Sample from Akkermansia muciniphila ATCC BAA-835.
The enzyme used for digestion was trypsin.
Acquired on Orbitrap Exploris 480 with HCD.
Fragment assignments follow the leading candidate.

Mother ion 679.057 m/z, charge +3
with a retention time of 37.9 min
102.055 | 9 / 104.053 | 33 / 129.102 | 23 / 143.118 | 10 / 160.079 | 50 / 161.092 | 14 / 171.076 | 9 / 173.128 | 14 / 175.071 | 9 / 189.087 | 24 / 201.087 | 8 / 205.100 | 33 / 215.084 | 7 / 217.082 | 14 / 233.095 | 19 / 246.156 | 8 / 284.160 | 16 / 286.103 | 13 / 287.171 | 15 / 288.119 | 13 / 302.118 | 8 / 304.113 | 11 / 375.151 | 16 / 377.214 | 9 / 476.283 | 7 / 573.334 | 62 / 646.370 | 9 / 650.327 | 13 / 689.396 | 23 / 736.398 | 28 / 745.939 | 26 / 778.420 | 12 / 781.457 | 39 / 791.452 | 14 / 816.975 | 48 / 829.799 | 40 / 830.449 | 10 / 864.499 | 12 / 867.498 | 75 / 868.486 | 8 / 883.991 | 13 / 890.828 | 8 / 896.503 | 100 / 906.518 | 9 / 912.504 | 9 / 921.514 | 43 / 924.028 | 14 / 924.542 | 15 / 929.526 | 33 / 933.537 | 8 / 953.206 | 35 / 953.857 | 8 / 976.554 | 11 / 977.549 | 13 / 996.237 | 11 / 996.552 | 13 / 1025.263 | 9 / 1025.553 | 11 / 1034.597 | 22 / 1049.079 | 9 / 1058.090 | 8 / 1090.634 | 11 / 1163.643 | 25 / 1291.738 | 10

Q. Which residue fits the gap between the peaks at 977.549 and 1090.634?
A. It works out to 113.085, which fits leucine or isoleucine (L/I) (residue mass 113.084).

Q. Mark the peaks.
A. 246.156: y_2 +AR, 650.327: y_6, 778.420: y_7 +K, 906.518: y_8 +K, 977.549: y_9 +A, 1090.634: y_10 +L, 689.396: y_13(2+) +TSV, 745.939: y_14(2+) +I, 781.457: y_15(2+) +A, 816.975: y_16(2+) +A, 867.498: y_17(2+) +T, 189.087: b_2 +TS, 171.076: b_2-18, 284.160: b_3-18, 161.092: a_2, 102.055: immonium E

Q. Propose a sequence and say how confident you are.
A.
* TSLTAAITSVLAKKGFAEAR, 0.99
Likely also present: MTSSEAVSIDLNRPMKEVLKELGKYPVTTR/5 at m/z 679.37, with 233.095: b_2, 377.214: y_3, 476.283: y_4, 573.334: y_5, 736.398: y_6, 864.499: y_7, 921.514: y_8, 1034.597: y_9, 1163.643: y_10, 1291.738: y_11